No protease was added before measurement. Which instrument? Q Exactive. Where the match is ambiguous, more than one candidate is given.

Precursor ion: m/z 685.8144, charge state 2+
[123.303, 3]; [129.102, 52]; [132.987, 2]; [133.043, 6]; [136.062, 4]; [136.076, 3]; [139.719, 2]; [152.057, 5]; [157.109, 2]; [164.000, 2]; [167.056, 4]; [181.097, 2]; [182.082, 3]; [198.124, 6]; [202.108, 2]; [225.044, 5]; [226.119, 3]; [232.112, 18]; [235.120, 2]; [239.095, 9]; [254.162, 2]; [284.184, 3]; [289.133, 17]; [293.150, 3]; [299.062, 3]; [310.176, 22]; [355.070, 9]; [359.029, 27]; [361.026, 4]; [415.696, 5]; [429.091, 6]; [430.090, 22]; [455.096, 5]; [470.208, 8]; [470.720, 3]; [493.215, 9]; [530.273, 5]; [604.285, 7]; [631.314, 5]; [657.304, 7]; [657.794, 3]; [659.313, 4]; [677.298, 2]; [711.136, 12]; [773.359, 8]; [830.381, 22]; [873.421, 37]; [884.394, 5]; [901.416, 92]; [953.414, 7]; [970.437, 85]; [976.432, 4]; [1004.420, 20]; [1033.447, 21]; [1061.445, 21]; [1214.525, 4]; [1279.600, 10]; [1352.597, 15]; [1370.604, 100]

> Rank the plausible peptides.
RPFEENGACKYG - 99%

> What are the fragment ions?
imm(Y) = 136.076 | b2 = 254.162 | b7²⁺ = 415.696 | y4 = 470.208 | b4 = 530.273 | b5 = 659.313 | p-NH3²⁺ = 677.298 | b6 = 773.359 | b7 = 830.381 | a8 = 873.421 | b8-NH3 = 884.394 | b8 = 901.416 | a9 = 976.432 | b9 = 1004.420 | y11 = 1214.525